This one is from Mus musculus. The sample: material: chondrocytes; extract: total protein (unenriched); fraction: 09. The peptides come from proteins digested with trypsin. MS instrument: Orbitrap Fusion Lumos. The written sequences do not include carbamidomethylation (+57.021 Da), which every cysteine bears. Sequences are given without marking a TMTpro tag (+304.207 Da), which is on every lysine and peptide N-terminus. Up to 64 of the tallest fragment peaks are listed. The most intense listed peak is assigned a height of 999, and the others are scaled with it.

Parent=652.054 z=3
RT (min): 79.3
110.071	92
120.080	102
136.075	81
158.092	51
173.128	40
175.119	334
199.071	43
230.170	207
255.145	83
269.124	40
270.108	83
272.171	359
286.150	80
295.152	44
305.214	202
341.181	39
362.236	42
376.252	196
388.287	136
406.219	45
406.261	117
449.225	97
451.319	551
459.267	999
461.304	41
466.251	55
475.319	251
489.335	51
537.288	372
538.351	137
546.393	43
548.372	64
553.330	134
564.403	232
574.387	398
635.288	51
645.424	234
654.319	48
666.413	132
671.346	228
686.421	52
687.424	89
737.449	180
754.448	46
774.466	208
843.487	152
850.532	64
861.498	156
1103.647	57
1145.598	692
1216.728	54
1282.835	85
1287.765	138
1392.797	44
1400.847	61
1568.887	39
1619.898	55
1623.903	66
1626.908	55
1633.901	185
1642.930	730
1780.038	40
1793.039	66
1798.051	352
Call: AVVAESLNNTSIK
Match confidence: 99%
Mods: only the fixed ones
Formula: C73[13C]14H150N18[15N]4O27
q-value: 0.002
Organism: Mus musculus
Observed mass: 1953.140 Da
Assigned peaks: 451.319 is y1; 564.403 is y2; 376.252 is b1; 475.319 is b2; 574.387 is b3; 645.424 is b4; 774.466 is b5; 861.498 is b6; 843.487 is b6-H2O; 546.393 is a3; 305.214 is whole tag